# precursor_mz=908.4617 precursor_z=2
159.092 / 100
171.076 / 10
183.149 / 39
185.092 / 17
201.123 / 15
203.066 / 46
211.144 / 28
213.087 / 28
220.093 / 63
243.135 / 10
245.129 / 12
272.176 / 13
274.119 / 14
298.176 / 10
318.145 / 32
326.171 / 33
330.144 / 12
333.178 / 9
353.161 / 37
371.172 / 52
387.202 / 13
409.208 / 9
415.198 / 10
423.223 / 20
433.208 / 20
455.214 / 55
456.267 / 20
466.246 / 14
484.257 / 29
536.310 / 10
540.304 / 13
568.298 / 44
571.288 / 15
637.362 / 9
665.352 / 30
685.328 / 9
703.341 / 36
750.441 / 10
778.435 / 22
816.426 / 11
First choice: STFPLPDLELPSWLSN (prob. 90%)
Elemental formula: C85H126N18O26
Calculated monoisotopic mass: 1814.9091 Da
Share of listed intensity explained: 71%
Cleavages seen: 5 of 15
Protein match: GM2 activator protein (GM2A, Q3S4D6)
Protein positions: 150-165
Termini: one end was not made by the enzyme
Peak labels: 159.092: immonium W; 171.076: b2-H2O; 203.066: y2-NH3; 220.093: y2; 298.176: internal LPS; 318.145: b3-H2O; 326.171: internal LPD; 333.178: y3; 353.161: internal PSW-H2O; 371.172: internal PSW; 387.202: internal SWL; 415.198: b4-H2O; 423.223: internal PLPD; 433.208: b4; 455.214: internal PDLE; 484.257: internal LPSW; 536.310: internal PLPDL; 568.298: internal PDLEL; 571.288: internal PSWLS; 665.352: internal PLPDLE; 685.328: y6-H2O; 703.341: y6; 816.426: y7

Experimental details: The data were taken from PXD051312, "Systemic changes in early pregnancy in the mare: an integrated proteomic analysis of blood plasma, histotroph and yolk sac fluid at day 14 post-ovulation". The analysed material came from Equus caballus. The study examines systemic proteome changes in early equine pregnancy by comparing blood plasma from pregnant and non-pregnant Thoroughbred mares at day 14 after ovulation. Plasma results were aligned with proteomes of uterine fluid (histotroph) and conceptus yolk sac fluid from 14-day pregnant mares. Protease: trypsin. Fragmentation used: HCD.